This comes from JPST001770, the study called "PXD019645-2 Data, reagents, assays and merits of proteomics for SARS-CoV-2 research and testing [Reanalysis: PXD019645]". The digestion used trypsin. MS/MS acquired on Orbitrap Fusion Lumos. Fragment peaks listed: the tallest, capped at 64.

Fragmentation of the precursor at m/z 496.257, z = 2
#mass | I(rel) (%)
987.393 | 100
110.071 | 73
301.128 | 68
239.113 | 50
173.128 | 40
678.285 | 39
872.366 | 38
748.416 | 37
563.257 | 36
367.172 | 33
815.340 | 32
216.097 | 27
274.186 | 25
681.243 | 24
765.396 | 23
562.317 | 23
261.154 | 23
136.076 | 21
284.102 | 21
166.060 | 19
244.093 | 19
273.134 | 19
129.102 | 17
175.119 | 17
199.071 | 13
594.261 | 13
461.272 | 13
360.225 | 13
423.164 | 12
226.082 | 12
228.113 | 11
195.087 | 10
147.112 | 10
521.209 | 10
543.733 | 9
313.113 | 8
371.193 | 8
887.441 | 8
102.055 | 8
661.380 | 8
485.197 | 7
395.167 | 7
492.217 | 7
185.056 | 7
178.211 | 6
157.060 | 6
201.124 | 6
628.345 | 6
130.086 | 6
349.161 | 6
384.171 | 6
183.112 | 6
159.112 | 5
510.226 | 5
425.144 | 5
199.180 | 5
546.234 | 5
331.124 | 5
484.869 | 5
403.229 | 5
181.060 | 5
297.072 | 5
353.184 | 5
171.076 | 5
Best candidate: NESVTTVNK - 0.99
Formula: C40H70N12O17; Theoretical neutral mass: 990.4982 Da; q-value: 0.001; Neutral mass: 990.499 Da; Residues the ladder does not order: N1-E2
Matched peaks: [(748.416, "y7"), (216.097, "a2"), (562.317, "y5"), (261.154, "y2"), (244.093, "b2"), (129.102, "y1-H2O"), (461.272, "y4"), (360.225, "y3"), (226.082, "b2-H2O"), (147.112, "y1"), (313.113, "b3-H2O"), (102.055, "immonium E"), (661.380, "y6"), (130.086, "y1-NH3"), (331.124, "b3")]